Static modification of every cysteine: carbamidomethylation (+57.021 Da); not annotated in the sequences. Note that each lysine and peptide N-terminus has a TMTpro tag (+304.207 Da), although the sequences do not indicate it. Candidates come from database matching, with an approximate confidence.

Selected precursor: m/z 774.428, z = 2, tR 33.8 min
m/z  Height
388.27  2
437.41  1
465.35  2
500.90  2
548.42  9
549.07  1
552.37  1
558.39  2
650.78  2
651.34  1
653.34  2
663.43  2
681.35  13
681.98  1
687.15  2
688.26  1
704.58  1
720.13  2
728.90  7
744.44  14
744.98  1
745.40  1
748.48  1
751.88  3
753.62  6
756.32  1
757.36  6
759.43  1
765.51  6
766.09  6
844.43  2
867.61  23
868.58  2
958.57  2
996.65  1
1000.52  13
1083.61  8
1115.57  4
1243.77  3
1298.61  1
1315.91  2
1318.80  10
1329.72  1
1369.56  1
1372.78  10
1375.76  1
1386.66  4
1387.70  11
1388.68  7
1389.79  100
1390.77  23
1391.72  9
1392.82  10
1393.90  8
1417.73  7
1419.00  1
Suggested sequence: CSEYRPK
Match probability: 99%
Runners-up: none in contention
Explained intensity: 21%
Backbone bonds with an ion: 4 of 6
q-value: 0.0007
Measured neutral mass: 1546.841 Da
Cleavage: one end was not made by the enzyme
Order not fixed by the main ion series: S2-E3, P6-K7
Explained peaks: y2+ at 548.42, y4+ at 867.61, y6+ at 1083.61, b1+ at 465.35, b3+ at 681.35, b4+ at 844.43, b5+ at 1000.52, precursor-H2O++ at 765.51, y4+ isotope at 868.58

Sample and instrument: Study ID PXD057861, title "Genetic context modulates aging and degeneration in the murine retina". The sample material stems from Mus musculus. Sample details: material: retina; mixed conditions: nine mouse strains at 4, 12 and 18 months, both sexes, plus pooled carrier channel. Protease used: trypsin. The instrument was Orbitrap Eclipse, and the fragmentation method was CID. MS2 resolution: low (0.5 m/z tolerance).